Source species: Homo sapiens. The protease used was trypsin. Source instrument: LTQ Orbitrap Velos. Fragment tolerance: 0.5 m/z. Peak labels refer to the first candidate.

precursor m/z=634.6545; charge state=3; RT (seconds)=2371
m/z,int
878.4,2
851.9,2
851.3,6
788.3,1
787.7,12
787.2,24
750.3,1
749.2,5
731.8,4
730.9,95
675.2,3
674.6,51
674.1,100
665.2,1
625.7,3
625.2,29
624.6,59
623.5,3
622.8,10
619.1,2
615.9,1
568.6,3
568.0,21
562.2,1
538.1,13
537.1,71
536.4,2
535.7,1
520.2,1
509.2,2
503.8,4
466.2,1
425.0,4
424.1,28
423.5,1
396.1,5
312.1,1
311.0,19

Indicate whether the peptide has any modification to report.
Modifications to report: none.

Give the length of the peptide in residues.
Residues: 16.

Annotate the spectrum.
y8++ at 503.8 | y10++ at 624.6 | y11++ at 674.1 | y12++ at 730.9 | y13++ at 787.2 | y14++ at 851.3 | b3-H2O at 311.0 | b4-H2O at 424.1 | y14+++ or y9++ at 568.0 | b4-H2O isotope at 425.0

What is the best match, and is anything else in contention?
EAQLLVIENEVCNHYK
Chance of being right: 99%
Could also be: none in contention

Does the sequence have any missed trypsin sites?
It has none.

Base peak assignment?
The peak at m/z 674.1 comes from y11++, that is, the last 11 residues (VIENEVCNHYK), charge 2+.